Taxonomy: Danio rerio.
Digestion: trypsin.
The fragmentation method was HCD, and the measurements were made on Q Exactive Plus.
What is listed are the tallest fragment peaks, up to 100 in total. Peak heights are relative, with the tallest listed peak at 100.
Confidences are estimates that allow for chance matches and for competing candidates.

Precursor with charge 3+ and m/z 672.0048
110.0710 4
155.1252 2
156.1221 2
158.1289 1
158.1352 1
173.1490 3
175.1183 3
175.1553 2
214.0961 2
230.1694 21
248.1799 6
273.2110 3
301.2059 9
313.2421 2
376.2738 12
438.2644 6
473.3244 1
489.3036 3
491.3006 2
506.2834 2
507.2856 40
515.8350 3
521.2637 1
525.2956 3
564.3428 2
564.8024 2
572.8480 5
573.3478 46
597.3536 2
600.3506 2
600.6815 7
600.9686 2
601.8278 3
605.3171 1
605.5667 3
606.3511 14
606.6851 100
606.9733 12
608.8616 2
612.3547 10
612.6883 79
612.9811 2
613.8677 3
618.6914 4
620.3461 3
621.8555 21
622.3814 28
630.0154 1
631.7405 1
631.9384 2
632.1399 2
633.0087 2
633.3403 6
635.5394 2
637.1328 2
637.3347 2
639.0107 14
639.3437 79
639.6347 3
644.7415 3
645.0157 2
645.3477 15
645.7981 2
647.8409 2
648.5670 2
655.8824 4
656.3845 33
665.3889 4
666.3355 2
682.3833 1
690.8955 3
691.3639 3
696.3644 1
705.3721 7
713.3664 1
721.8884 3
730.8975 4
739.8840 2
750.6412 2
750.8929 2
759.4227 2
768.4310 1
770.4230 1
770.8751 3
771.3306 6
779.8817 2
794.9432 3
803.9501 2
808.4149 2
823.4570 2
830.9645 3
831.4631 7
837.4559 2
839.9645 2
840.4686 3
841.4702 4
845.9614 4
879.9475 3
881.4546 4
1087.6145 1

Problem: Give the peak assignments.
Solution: 376.2738 is y1, 491.3006 is y2, 620.3461 is y3, 489.3036 is y4++, 573.3478 is y6++, 705.3721 is y8++, 301.2059 is b1, 438.2644 is b2, 564.3428 is y6-H2O++, 647.8409 is y7-H2O++, 656.3845 is y8-H3PO4++, 696.3644 is y8-H2O++, 739.8840 is y9-H3PO4++, 808.4149 is y10-H3PO4++, 507.2856 is b3-H3PO4, 771.3306 is b5-H3PO4, 713.3664 is b9-H3PO4++, 770.8751 is b10-H3PO4++, 273.2110 is a1, 639.3437 is precursor-H3PO4+++, 770.4230 is int(PAK[TMT6plex]ED), 110.0710 is Imm-H, 230.1694 is intact tag

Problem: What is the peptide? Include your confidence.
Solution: [TMT6plex]-AHS[Phospho]PS[Phospho]PAK[TMT6plex]EDK[TMT6plex]
Match probability: 0.99

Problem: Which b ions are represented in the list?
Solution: b1 and b2.

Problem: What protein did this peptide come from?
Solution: Si:dkey-67c22.2 (sona, A0A8N7UZ56), residues 578 to 588.

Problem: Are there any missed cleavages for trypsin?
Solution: missed=1; after K8.